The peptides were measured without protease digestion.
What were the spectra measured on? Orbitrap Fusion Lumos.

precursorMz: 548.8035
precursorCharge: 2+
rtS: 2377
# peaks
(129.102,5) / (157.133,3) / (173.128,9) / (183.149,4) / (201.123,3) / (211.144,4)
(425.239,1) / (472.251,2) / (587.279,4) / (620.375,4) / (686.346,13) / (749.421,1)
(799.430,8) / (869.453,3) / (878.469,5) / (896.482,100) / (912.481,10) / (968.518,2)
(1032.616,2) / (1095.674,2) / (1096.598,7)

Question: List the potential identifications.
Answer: SLPLVDTHSK
Confidence in the match: almost certain, 99%

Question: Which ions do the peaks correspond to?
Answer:
896.482 → y8
686.346 → y6
173.128 → a2
799.430 → y7
1096.598 → p
878.469 → y8-H2O
129.102 → y1-H2O
183.149 → internal-LP-CO
211.144 → internal-LP
587.279 → y5
201.123 → b2
472.251 → y4
425.239 → internal-PLVD